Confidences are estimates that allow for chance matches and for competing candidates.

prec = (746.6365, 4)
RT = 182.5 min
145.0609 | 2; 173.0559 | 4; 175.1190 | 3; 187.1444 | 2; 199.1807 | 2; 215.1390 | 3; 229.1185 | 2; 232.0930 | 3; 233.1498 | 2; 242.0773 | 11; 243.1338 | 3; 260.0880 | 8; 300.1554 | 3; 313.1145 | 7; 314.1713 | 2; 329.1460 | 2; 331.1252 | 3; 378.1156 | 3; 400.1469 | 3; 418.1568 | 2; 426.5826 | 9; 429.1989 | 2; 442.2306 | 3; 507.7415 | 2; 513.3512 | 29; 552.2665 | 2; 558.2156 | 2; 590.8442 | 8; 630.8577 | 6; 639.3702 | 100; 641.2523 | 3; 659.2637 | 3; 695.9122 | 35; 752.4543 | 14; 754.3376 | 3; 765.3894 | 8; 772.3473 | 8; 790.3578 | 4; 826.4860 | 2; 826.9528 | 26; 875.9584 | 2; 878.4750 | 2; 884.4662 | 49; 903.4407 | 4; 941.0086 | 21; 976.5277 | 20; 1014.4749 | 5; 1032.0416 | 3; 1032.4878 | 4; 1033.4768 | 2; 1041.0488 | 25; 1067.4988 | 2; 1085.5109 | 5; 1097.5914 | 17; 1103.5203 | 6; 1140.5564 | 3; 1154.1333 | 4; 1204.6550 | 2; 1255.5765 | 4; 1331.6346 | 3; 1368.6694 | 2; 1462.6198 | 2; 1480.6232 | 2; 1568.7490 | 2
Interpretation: DGSASGTTLLEALDC(+45.99)ILPPTRPTDKPLR, probability 0.99
Mods: methylthio (MMTS) blocking on C15
Formula: C127H215N35O43S2
Mass error: +0.5 ppm
Backbone bonds with an ion: 19 of 27
Organism: Mus musculus
Neutral mass: 2982.517 Da
Peak identities:
- 175.12: y1
- 513.35: y4
- 826.49: y7
- 590.84: y10(2+)
- 639.37: y11(2+)
- 426.58: y11(3+)
- 695.91: y12(2+)
- 752.45: y13(2+)
- 826.95: y14(2+)
- 884.47: y15(2+)
- 941.01: y16(2+)
- 976.53: y17(2+)
- 1041.05: y18(2+)
- 1097.59: y19(2+)
- 1154.13: y20(2+)
- 1204.66: y21(2+)
- 173.06: b2
- 260.09: b3
- 331.13: b4
- 418.16: b5
- 790.36: b9
- 903.44: b10
- 1032.49: b11
- 1103.52: b12
- 1331.63: b14
- 1480.62: b15
- 630.86: y11-NH3(2+)
- 875.96: y15-NH3(2+)
- 1032.04: y18-H2O(2+)
- 242.08: b3-H2O
- 313.11: b4-H2O
- 400.15: b5-H2O
- 558.22: b7-H2O
- 659.26: b8-H2O
- 772.35: b9-H2O
- 1014.47: b11-H2O
- 1085.51: b12-H2O
- 1462.62: b15-H2O
- 145.06: a2
- 232.09: a3
- 187.14: TL-CO internal
- 215.14: TL internal
- 229.12: LD internal
- 243.13: LE internal
- 300.16: ALD internal
- 314.17: LEA internal
- 378.12: LDC(+45.99) internal
- 429.20: EALD internal
- 442.23: PTDK internal

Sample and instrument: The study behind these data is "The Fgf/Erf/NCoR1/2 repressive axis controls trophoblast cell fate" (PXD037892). This sample is of Mus musculus origin. Sample details: strain: TSGFP trophoblast stem cell line; material: trophoblast stem cells; genotype: Tbl1x-3xFlag overexpression; treatment: PD0325901; dose: 3 µM; extract: anti-FLAG co-immunoprecipitation of nuclear extract, on-bead digest; method: Orbitrap Fusion Lumos. The sample was digested using trypsin. Fragment ions were generated by HCD.